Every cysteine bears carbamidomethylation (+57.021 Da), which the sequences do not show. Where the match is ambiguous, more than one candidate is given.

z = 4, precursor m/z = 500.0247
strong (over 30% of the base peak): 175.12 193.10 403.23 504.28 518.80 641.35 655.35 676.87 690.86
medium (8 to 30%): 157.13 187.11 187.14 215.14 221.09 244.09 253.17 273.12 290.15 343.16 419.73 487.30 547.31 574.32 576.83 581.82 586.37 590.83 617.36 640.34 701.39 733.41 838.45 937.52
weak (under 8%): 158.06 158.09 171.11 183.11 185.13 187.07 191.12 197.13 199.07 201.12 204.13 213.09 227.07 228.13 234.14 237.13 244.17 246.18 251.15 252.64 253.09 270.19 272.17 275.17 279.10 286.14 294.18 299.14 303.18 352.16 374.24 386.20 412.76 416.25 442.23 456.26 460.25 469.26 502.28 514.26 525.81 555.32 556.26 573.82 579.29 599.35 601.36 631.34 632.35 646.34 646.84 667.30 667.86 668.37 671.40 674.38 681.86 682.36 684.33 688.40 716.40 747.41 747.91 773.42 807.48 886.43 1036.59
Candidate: LRGEVLRPDGSEAITLDR
Match confidence: 99%
Modified residues: none
Elemental formula: C84H145N27O29
Precursor mass error: -0.2 ppm
Bonds covered: 13 of 17
Species: Ruegeria pomeroyi
Order not shown by the fragments: L1-R2, G3-E4, L6-R7, P8-D9
Marked peaks:
175.12  y1
290.15  y2
403.23  y3
504.28  y4
252.64  y4^2+
617.36  y5
688.40  y6
270.19  b2
456.26  b4
555.32  b5
412.76  b7^2+
1036.59  b9
518.80  b9^2+
547.31  b10^2+
590.83  b11^2+
655.35  b12^2+
690.86  b13^2+
747.41  b14^2+
158.09  y1-17
273.12  y2-17
386.20  y3-17
599.35  y5-18
253.17  b2-17
807.48  b7-17
581.82  b11-18^2+
646.34  b12-18^2+
646.84  b12-17^2+
681.86  b13-18^2+
157.13  internal AI-28
185.13  internal AI
187.07  internal GE
187.14  internal IT-28
197.13  internal IT-18
213.09  internal PD
215.14  internal IT
286.14  internal GEV
682.36  b13-18^2+ isotope
Probably co-isolated: GYDQVVHDVAIQR, 3+, precursor 500.59. Ions: b2 221.09, y2 303.18, y5 586.37, y6 701.39, y7 838.45, y8 937.52

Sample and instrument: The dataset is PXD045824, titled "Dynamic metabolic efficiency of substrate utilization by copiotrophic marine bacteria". The study covers Alteromonas macleodii and Ruegeria pomeroyi DSS-3. Sample details: strain: DSS-3; material: cells; medium: glucose + acetate. Enzyme used for proteolysis: trypsin. Spectra from Orbitrap Fusion.